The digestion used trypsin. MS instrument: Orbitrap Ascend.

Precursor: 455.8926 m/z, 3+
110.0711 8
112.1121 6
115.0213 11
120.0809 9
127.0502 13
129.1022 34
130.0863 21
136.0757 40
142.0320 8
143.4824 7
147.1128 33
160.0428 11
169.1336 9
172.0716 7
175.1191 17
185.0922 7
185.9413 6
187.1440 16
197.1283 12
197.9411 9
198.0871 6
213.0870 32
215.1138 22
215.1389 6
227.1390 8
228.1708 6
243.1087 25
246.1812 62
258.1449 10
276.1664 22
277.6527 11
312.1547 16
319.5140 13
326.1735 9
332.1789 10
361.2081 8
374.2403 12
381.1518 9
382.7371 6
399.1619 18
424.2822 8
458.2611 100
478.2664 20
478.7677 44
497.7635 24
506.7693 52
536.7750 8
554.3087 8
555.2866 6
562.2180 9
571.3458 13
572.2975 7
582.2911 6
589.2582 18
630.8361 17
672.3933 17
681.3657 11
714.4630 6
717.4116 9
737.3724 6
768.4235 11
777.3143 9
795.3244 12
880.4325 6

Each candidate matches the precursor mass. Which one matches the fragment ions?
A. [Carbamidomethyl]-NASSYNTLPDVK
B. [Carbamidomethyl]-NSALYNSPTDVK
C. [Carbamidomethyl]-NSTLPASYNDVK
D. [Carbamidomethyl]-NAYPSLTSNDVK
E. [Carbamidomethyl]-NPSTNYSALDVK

(A)

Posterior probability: 90%
Peak labels: 147.1128 [y(1)+ +K], 246.1812 [y(2)+ +V], 361.2081 [y(3)+ +D], 458.2611 [y(4)+ +P], 571.3458 [y(5)+ +L], 672.3933 [y(6)+ +T], 172.0716 [b(1)+ +[Carbamidomethyl]-N], 243.1087 [b(2)+ +A], 795.3244 [b(7)+], 129.1022 [y(1)-H2O+], 130.0863 [y(1)-NH3+], 228.1708 [y(2)-H2O+], 768.4235 [y(7)-H2O+], 399.1619 [b(4)-H2O+], 777.3143 [b(7)-H2O+], 215.1138 [a(2)+], 185.0922 [internal-PD-CO], 187.1440 [internal-TL-CO], 197.1283 [internal-TL-H2O], 213.0870 [internal-PD], 215.1389 [internal-TL], 312.1547 [internal-PDV], 326.1735 [internal-LPD], 136.0757 [Y immonium]